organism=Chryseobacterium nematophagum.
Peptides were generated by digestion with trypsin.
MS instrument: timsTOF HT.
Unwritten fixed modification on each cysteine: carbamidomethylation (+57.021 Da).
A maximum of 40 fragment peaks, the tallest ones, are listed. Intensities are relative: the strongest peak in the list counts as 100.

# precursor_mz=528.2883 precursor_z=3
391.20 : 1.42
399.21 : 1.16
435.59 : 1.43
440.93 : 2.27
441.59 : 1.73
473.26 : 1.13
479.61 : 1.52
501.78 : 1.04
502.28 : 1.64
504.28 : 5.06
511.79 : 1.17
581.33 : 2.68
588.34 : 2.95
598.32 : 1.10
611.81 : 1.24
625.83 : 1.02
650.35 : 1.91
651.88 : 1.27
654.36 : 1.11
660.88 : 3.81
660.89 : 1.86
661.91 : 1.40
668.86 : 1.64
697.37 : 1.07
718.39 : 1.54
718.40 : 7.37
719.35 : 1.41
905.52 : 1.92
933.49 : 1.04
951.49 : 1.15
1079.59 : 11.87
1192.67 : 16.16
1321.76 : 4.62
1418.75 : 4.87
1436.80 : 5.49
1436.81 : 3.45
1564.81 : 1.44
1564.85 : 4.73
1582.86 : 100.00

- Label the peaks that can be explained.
  - 391.20: b3
- 440.93: y12^3+
- 504.28: b4
- 511.79: y9^2+
- 581.33: y5
- 611.81: b11^2+
- 651.88: y12-H2O^2+
- 660.88: y12^2+
- 718.40: y13^2+
- 1079.59: y10
- 1192.67: y11
- 1418.75: b13-H2O
- 1582.86: prec

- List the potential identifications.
  1. FDKLGLGRDGYLTK	99%